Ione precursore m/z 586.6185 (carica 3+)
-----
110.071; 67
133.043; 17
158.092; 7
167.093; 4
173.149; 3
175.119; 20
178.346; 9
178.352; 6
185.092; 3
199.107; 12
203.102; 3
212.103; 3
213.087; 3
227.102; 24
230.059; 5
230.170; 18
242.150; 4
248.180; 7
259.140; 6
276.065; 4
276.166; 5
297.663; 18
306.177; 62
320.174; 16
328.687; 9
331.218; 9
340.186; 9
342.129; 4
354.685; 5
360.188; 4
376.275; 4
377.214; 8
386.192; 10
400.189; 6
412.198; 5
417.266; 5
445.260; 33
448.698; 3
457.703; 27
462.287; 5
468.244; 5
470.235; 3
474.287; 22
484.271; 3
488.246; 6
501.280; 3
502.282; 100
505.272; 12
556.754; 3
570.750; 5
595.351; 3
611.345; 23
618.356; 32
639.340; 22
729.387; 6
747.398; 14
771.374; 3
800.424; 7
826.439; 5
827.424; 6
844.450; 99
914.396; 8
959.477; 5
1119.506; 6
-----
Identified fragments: 110.07 (imm H), 133.04 (imm C(cam)), 158.09 (y1-NH3), 175.12 (y1), 185.09 (DP-CO internal), 199.11 (PE-CO internal), 203.10 (TT internal), 213.09 (DP internal), 227.10 (PE internal), 230.17 (cleaved tag), 242.15 (IQ internal), 259.14 (y2-NH3), 276.07 (C(cam)D internal), 276.17 (y2), 320.17 (b4^2), 331.22 (b1), 340.19 (PEI internal), 342.13 (DPE internal), 360.19 (y3-NH3), 377.21 (y3), 400.19 (b5^2), 417.27 (a2), 445.26 (b2), 448.70 (b6-H2O^2), 457.70 (b6^2), 468.24 (PEIQ internal), 474.29 (a3), 484.27 (b3-H2O), 488.25 (y4-NH3), 502.28 (b3), 505.27 (y4), 570.75 (b8^2), 611.35 (a4), 618.36 (y5), 639.34 (b4), 729.39 (y6-H2O), 747.40 (y6), 826.44 (y7-H2O), 827.42 (y7-NH3), 844.45 (y7), 914.40 (b6), 959.48 (y8), 1119.51 (y9)
Best match: (tmt)-TNGHC(cam)DPEIQTTR [very strong, 99%]
Modifications: a TMT 6/10/11-plex tag on the N-terminus and carbamidomethylation on C5
Monoisotopic mass: 1756.8365 Da
Mass error: -1.6 ppm
Intensity explained: 80%
Bond coverage: 12 of 12
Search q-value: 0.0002
Protein: CTTNBP2 N-terminal-like protein (CTTNBP2NL, Q9P2B4)
Protein positions: 348-360
Organism: Homo sapiens
Neutral mass: 1756.834 Da
Residues the ladder does not order: none

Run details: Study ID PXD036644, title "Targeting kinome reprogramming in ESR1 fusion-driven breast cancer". The study covers Homo sapiens and Mus musculus. Conditions of this sample: material: patient-derived xenograft tumor; clinical group: ER-positive breast cancer; fraction: 05. Cleavage enzyme: trypsin. Precursors were fragmented using HCD; instrument: LTQ Orbitrap.